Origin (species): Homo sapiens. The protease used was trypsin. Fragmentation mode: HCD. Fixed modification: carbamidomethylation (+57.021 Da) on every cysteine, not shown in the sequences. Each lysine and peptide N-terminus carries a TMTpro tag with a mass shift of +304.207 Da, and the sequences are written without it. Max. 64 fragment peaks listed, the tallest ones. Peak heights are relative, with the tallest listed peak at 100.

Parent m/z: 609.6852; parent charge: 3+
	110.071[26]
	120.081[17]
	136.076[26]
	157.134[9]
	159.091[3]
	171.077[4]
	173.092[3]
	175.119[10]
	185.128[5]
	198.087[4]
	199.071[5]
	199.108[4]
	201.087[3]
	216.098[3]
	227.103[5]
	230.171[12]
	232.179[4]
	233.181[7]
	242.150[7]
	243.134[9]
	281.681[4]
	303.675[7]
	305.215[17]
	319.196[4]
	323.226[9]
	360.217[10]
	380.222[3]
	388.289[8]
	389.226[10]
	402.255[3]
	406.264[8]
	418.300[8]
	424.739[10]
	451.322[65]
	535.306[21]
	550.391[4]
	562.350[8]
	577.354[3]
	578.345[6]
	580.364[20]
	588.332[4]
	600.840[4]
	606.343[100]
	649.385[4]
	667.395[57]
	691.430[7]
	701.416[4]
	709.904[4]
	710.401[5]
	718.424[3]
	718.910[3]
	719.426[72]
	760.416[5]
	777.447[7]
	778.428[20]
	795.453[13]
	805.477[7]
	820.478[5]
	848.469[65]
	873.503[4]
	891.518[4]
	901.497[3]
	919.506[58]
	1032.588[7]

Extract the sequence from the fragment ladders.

The precursor ion at m/z 609.6852 carries charge 3+, so its neutral mass is 1826.034 Da.

y fragments, read from the C-terminus, starting with one water and one proton (19.018):
y1 451.322: +432.304 = K(+304.21)
y2 580.364: +129.042 = E
y3 667.395: +87.031 = S
y4 795.453: +128.058 = Q
Subtract the last y ion from the whole peptide (MH+): 1031.59 = a gap that this step does not resolve

b series, read from the N-terminus, starting from a proton (1.007):
b1 406.264: +405.257 = T with the terminal +304.21
b2 535.306: +129.042 = E
b3 606.343: +71.037 = A
b4 719.426: +113.083 = L/I
b5 848.469: +129.043 = E
b6 919.506: +71.037 = A
b7 1032.588: +113.082 = L/I

So the match is TEALEALQSEK, and its mass works out to 1826.028 Da. These steps cannot tell L from I.

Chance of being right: 99%
Fragment annotation:
| m/z | ion |
|---|---|
| 157.134 | internal AL-CO |
| 173.092 | internal EA-CO |
| 185.128 | internal AL |
| 198.087 | internal QS-H2O |
| 201.087 | internal EA |
| 216.098 | internal QS |
| 242.150 | internal LQ |
| 243.134 | internal LE |
| 281.681 | y2-H2O^2 |
| 305.215 | cleaved tag |
| 389.226 | y4-H2O^2 |
| 406.264 | b1 |
| 451.322 | y1 |
| 535.306 | b2 |
| 562.350 | y2-H2O |
| 578.345 | a3 |
| 580.364 | y2 |
| 588.332 | b3-H2O |
| 606.343 | b3 |
| 649.385 | y3-H2O |
| 667.395 | y3 |
| 691.430 | a4 |
| 701.416 | b4-H2O |
| 719.426 | b4 |
| 777.447 | y4-H2O |
| 778.428 | y4-NH3 |
| 795.453 | y4 |
| 820.478 | a5 |
| 848.469 | b5 |
| 891.518 | y5-NH3 |
| 901.497 | b6-H2O |
| 919.506 | b6 |
| 1032.588 | b7 |